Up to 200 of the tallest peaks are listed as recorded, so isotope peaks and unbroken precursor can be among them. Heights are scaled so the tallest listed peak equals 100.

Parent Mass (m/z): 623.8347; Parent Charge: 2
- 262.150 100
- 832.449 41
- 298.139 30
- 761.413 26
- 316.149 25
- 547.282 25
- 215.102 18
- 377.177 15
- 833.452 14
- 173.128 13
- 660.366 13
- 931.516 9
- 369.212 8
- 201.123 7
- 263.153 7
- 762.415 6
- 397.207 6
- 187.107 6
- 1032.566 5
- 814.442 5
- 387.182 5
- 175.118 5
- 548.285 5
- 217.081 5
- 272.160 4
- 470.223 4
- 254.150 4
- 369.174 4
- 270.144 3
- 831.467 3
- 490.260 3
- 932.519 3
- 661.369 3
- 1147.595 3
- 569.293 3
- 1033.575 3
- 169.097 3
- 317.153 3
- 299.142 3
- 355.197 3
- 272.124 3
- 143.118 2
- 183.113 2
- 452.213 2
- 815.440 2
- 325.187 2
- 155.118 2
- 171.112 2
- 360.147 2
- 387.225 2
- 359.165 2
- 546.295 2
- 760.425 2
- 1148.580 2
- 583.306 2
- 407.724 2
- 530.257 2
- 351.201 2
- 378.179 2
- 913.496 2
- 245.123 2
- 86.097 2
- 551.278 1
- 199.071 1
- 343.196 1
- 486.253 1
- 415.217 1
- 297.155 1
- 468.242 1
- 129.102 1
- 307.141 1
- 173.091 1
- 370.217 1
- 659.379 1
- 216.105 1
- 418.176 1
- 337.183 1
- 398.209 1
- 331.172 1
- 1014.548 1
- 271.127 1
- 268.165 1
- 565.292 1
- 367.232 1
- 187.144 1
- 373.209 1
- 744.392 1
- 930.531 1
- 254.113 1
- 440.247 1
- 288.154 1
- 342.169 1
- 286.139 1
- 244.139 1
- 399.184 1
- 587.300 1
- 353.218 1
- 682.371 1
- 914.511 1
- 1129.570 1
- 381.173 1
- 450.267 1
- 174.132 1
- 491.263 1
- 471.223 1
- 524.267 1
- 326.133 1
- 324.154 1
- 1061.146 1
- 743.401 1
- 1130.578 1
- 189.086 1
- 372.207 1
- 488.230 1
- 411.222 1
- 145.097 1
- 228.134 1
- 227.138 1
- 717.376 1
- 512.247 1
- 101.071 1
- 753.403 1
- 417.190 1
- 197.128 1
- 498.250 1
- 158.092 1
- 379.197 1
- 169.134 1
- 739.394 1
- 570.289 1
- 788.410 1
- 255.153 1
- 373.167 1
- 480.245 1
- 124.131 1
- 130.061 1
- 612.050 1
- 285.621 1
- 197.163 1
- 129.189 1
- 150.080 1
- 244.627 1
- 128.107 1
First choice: VDTVATIGIN[Deamidated]SR (confidence 99%)
Mods: deamidation on N10; Mass error: -1.3 ppm; Intensity explained: 86%; Residues the ladder does not order: none
Peak annotations:
- 262.150: y2
- 832.449: y8
- 298.139: b3-18
- 761.413: y7
- 316.149: b3
- 547.282: y5
- 215.102: b2
- 377.177: y3
- 833.452: y8+i
- 173.128: int TV-28
- 660.366: y6
- 931.516: y9
- 201.123: int TV
- 263.153: y2+i
- 762.415: y7+i
- 397.207: b4-18
- 187.107: a2
- 1032.566: y10
- 814.442: y8-18
- 387.182: int DTVA
- 175.118: y1
- 548.285: y5+i
- 217.081: int DT
- 272.160: int TVA
- 254.150: int TVA-18
- 490.260: y4
- 932.519: y9+i
- 661.369: y6+i
- 1147.595: y11
- 569.293: b6-18
- 1033.575: y10+i
- 317.153: b3+i
- 299.142: b3-18+i
- 143.118: int VA-28
- 183.113: int TV-18
- 815.440: y8-18+i
- 171.112: int VA
- 360.147: y3-17
- 387.225: a4
- 359.165: y3-18
- 1148.580: y11+i
- 407.724: y8-18^2
- 530.257: y5-17
- 378.179: y3+i
- 245.123: y2-17
- 86.097: L/I immonium
- 199.071: int DT-18
- 343.196: int ATIG
- 486.253: b5
- 415.217: b4
- 468.242: b5-18
- 173.091: int AT
- 216.105: b2+i
- 398.209: b4-18+i
- 1014.548: y10-18
- 565.292: y11-18^2
- 373.209: int TVAT
- 744.392: y7-17
- 288.154: a3
- 286.139: int GIN[Deamidated]
- 244.139: y2-18
- 587.300: b6
- 682.371: b7-18
- 174.132: int TV-28+i
- 491.263: y4+i
- 743.401: y7-18
- 189.086: int DT-28
- 372.207: y7-18^2
- 145.097: int AT-28
- 158.092: y1-17
- 739.394: b8-18
- 570.289: b6-18+i
- 255.153: int TVA-18+i
- 373.167: int GIN[Deamidated]S

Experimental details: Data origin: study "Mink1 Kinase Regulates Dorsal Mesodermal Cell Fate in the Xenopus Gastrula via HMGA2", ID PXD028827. Biological source: Xenopus tropicalis. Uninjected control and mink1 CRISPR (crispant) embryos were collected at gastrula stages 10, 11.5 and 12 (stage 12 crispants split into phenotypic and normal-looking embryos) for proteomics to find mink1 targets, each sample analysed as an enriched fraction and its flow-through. Sample conditions: material: whole embryo lysate, soluble fraction; genotype: mink1 crispant; treatment: Cas9 with mink1 sgRNA injection; time: stage 12. These spectra were measured on LTQ Orbitrap Elite.